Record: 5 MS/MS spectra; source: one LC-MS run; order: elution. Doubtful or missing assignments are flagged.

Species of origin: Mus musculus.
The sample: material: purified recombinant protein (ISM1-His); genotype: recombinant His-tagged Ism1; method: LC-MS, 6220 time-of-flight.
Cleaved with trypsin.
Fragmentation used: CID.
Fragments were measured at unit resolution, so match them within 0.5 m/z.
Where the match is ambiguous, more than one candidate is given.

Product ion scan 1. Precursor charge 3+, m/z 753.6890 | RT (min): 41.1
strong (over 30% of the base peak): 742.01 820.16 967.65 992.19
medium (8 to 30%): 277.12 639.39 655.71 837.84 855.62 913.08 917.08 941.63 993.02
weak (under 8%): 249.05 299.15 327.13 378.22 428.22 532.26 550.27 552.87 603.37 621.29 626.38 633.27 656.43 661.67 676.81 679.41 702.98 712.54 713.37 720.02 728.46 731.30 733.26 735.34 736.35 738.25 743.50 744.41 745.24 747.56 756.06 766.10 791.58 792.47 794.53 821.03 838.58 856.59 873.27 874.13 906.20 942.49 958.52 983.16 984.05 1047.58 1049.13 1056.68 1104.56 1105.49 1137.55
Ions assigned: 992.19 = y19++ | 820.16 = y15++ | 855.62 = y16++ | 655.71 = y19-H2O+++ | 941.63 = y18++ | 913.08 = y17++ | 277.12 = b2 | 791.58 = y14++ | 249.05 = a2 | 676.81 = y11++ | 712.54 = y12++ | 532.26 = b5-H2O | 626.38 = y10++ | 1056.68 = y20++ | 550.27 = b5 | 1104.56 = y9 | 621.29 = b6 | 378.22 = b3
Match: FETGDAGASATFPMQC[+71.0371]SALRK (prob. 90%)
Precursor neutral mass: 2258.045 Da

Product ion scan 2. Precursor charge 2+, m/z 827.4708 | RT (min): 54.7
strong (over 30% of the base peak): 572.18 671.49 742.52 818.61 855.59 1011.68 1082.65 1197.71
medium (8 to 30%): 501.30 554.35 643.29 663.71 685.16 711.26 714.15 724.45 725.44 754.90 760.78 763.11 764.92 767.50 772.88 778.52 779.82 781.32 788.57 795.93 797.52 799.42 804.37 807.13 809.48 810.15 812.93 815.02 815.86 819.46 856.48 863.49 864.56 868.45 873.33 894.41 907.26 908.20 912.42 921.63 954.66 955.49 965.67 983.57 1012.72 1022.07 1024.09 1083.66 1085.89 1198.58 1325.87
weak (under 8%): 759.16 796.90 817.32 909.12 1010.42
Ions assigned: 818.61 = prec-H2O++ | 855.59 = y8 | 742.52 = y7 | 1011.68 = y10 | 1197.71 = y12 | 1082.65 = y11 | 671.49 = y6 | 572.18 = b5 | 1012.72 = y10 M+1 | 983.57 = b10 | 1083.66 = y11 M+1 | 1198.58 = y12 M+1 | 856.48 = y8 M+1 | 643.29 = b6 | 954.66 = y9 | 714.15 = y14++ | 724.45 = y7-H2O | 501.30 = y4 | 1325.87 = y13 | 554.35 = b5-H2O | 799.42 = b8 | 955.49 = y9 M+1
Match: (fo)-QATKDAGVIAGLNVLR (prob. 75%); or none of these (prob. 25%)
Precursor neutral mass: 1652.927 Da

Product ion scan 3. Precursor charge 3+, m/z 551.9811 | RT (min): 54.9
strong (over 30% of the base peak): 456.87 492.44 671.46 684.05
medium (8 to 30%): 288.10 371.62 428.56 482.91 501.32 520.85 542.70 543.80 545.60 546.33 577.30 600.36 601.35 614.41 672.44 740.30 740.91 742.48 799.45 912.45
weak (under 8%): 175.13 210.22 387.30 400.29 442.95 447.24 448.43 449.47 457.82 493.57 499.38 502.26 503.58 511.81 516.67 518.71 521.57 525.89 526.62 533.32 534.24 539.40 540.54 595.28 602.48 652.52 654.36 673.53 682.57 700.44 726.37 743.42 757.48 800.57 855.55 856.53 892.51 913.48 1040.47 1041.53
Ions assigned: 492.44 = b10++ | 671.46 = y6 | 456.87 = b9++ | 684.05 = b14++ | 520.85 = b11++ | 799.45 = b8 | 614.41 = y5 | 742.48 = y7 | 501.32 = y4 | 672.44 = y6 M+1 | 577.30 = b12++ | 546.33 = prec-H2O+++ | 428.56 = y8++ | 740.30 = b15++ or y15-H2O++ | 912.45 = b9 | 288.10 = y2 | 743.42 = y7 M+1 | 175.13 = y1 | 1040.47 = b11 | 800.57 = b8 M+1 | 855.55 = y8 | 400.29 = b8++ | 700.44 = b7 | 387.30 = y3 | 913.48 = b9 M+1 | 856.53 = y8 M+1 | 502.26 = y4 M+1 | 1041.53 = b11 M+1
Match: (fo)-QATKDAGVIAGLNVLR (prob. 60%); or none of these (prob. 40%)
Precursor neutral mass: 1652.921 Da

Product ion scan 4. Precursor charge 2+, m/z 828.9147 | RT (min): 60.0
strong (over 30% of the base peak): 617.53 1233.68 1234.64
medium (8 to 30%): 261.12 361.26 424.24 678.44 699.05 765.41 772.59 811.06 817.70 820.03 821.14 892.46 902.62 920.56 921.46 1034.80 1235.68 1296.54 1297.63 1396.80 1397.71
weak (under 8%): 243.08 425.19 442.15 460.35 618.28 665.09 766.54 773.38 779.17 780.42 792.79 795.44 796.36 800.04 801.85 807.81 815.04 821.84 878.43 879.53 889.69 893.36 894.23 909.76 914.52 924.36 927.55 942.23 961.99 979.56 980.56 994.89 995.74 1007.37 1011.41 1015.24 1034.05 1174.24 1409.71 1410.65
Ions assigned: 1233.68 = y11 | 1234.64 = y11 M+1 | 617.53 = y11++ | 424.24 = b3 | 820.03 = prec-H2O++ | 765.41 = y7 | 1296.54 = b11 | 361.26 = y3 | 678.44 = y6 | 1297.63 = b11 M+1 | 892.46 = b7 | 766.54 = y7 M+1 | 979.56 = b8 | 425.19 = b3 M+1 | 1409.71 = b12 | 460.35 = y4 | 893.36 = b7 M+1 | 980.56 = b8 M+1 | 1410.65 = b12 M+1
Match: (fo)-TFFPEEISSMVLTK (prob. 90%)
Modified residues: formylation on the N-terminus; Elemental formula: C76H117N15O24S; Cleavages seen: 6 of 13; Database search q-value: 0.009; Precursor neutral mass: 1655.815 Da

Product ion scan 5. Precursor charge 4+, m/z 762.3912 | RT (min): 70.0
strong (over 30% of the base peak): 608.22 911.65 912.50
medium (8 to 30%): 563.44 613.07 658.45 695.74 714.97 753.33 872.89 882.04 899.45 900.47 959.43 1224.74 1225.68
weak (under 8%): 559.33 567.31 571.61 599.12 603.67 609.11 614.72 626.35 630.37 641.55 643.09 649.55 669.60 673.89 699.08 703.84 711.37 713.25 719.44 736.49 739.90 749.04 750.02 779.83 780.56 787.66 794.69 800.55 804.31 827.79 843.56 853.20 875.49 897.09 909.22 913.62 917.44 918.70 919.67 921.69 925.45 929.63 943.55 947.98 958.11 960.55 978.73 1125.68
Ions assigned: 911.65 = y15++ | 608.22 = y15+++ | 613.07 = b12++ | 959.43 = y25+++ | 1224.74 = b12 | 563.44 = b11++ | 882.04 = b24+++ | 1225.68 = b12 M+1 | 567.31 = b6
Match: AVGPEITKTDLVPAFQNLMKDC[+71.0371]EAEVR picked at isotope +1 (prob. 90%)
Species: Mus musculus; Precursor neutral mass: 3045.536 Da (M+1 peak)